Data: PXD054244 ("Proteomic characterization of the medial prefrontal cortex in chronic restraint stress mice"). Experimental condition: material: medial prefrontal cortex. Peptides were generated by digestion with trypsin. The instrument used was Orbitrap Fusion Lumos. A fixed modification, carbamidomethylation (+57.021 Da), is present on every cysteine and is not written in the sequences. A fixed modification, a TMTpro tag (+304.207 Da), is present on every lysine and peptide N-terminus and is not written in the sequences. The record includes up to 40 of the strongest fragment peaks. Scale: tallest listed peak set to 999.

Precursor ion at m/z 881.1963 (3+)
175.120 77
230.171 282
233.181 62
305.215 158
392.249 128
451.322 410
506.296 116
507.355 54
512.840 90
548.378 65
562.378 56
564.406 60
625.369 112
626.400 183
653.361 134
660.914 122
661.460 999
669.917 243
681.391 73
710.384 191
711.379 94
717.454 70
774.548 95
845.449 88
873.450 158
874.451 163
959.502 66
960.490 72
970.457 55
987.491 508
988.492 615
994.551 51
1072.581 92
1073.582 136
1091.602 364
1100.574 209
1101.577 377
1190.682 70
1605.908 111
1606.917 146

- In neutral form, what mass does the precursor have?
  The expression (m/z − 1.00728) × 3 evaluates to 2640.567 Da.

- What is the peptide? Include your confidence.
  KISSVQSIVPALEIANAHR
Chance of being right: 0.99

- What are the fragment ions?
  175.12 y1+, 305.22 intact tag, 512.84 b4++, 562.38 b5++, 626.40 b6++, 660.91 b7-H2O++, 669.92 b7++, 681.39 y6+, 717.45 b8-H2O++, 994.55 y9+, 1073.58 y10-H2O+, 1091.60 y10+, 1190.68 y11+
Further peaks fit a co-eluting peptide: SNFGYNIPLK (2+), giving 451.32 y1+, 506.30 b2+, 564.41 y2+, 653.36 b3+, 661.46 y3+, 710.38 b4+, 774.55 y4+, 873.45 b5+, 987.49 b6+, 1100.57 b7+